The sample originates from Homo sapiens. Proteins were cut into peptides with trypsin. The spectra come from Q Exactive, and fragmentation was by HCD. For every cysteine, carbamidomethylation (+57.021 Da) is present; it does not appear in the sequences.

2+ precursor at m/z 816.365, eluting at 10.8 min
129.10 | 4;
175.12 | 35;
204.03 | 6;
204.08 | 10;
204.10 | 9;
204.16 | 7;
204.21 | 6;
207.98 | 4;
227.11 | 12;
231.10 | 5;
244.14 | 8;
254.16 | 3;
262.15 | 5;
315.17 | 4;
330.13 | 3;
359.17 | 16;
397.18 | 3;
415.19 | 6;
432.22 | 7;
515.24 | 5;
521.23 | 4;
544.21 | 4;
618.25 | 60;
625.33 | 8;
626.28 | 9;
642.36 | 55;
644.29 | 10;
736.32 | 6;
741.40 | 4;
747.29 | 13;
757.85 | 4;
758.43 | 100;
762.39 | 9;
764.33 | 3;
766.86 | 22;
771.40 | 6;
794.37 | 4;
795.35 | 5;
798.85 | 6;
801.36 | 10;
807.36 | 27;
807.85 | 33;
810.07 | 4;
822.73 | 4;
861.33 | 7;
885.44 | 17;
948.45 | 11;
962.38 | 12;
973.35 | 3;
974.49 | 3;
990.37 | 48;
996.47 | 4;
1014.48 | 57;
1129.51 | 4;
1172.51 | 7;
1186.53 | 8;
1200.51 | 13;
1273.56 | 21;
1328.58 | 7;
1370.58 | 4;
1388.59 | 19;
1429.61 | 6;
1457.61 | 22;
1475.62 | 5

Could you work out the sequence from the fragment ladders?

The precursor ion (m/z 816.365, charge 2+) has a neutral mass of 1630.715 Da.

With water plus a proton (19.018) as the starting point, the y ladder from the C-terminus reads:
y1 175.12: +156.10 = R
y3 432.22: +257.10 = tentatively A + W, or C(+57.02) + P, or E + Q, order unknown
y5 642.36: +210.14 = tentatively L/I + P, order unknown
y6 771.40: +129.04 = E
y7 885.44: +114.04 = N
y8 1014.48: +129.04 = E
y9 1129.51: +115.03 = D
y10 1186.53: +57.02 = G
y11 1273.56: +87.03 = S
y12 1388.59: +115.03 = D
Last y -> MH+ (whole peptide): 243.13 = tentatively D + K, or R + S, order unknown

b series, N-terminal residue first, counted from a proton (1.007):
b2 244.14: +243.13 = tentatively D + K, or R + S, order unknown
b3 359.17: +115.03 = D
b ion 618.25: +259.08 = tentatively C(+57.02) + V, or M + Q, order unknown
b ion 747.29: +129.04 = E
b ion 861.33: +114.04 = N
b ion 990.37: +129.04 = E
b ion 1200.51: +210.14 = tentatively L/I + P, order unknown
b ion 1328.58: +128.07 = Q
b ion 1457.61: +129.03 = E
MH+ minus water minus the last b ion: 156.10 = R

These steps get as far as [243.13 Da]DSGDENE[210.14 Da]QER, leaving the gaps open.

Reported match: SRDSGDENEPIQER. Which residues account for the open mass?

243.13 Da is SR, whose residues add up to 243.133.
210.14 Da is PI, whose residues add up to 210.137.
Calculated mass 1630.718 Da; observed 1630.715 Da.

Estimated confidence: 99%
Identified fragments: 175.12 is y1, 432.22 is y3, 642.36 is y5, 771.40 is y6, 885.44 is y7, 1014.48 is y8, 1129.51 is y9, 1186.53 is y10, 1273.56 is y11, 1388.59 is y12, 244.14 is b2, 359.17 is b3, 618.25 is b6, 747.29 is b7, 861.33 is b8, 990.37 is b9, 544.21 is b10 2+, 1200.51 is b11, 1328.58 is b12, 1457.61 is b13, 415.19 is y3-NH3, 625.33 is y5-NH3, 996.47 is y8-H2O, 1370.58 is y12-H2O, 227.11 is b2-NH3, 973.35 is b9-NH3, 962.38 is a9, 1172.51 is a11, 1429.61 is a13, 807.36 is precursor-H2O 2+, 807.85 is precursor-NH3 2+